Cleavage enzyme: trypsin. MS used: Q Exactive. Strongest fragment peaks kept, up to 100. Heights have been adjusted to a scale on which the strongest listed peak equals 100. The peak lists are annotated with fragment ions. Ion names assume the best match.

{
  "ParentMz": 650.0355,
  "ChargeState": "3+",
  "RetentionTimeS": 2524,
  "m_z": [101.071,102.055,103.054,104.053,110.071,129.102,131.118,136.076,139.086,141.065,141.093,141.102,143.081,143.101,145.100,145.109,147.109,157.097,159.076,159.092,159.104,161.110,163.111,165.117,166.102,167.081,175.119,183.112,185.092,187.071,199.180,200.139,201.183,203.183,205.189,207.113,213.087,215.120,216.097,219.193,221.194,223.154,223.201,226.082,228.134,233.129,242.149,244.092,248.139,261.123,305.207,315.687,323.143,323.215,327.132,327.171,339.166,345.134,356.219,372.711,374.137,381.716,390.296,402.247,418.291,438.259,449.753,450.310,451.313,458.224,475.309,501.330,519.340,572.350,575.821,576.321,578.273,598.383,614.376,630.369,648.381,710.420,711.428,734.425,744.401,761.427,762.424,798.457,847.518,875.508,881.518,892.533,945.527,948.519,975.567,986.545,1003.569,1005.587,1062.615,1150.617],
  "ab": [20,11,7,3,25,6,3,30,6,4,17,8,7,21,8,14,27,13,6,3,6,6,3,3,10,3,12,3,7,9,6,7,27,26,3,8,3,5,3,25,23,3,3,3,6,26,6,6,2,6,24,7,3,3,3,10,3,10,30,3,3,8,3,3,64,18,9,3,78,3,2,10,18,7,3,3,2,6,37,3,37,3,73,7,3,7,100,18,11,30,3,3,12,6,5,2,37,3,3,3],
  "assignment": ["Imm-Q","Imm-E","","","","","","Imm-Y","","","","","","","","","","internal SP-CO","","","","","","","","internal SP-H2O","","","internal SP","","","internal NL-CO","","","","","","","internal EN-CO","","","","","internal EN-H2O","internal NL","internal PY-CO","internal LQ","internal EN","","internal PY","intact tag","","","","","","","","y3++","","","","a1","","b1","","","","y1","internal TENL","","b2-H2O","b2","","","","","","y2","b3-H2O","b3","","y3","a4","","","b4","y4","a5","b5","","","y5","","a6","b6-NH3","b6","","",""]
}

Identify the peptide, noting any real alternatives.
[iTRAQ8plex]-LTENLQFSPYK[iTRAQ8plex]
Estimated confidence: firm

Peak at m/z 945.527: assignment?
The peak at m/z 945.527 is y5: the last 5 residues (FSPYK), charge 1+.

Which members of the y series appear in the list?
y1, y2, y3, y4 and y5.

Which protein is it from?
Putative complement component c3 (C3.3, A0A3Q9U5F6), residues 856 to 866.

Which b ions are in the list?
b1, b2, b3, b4, b5 and b6.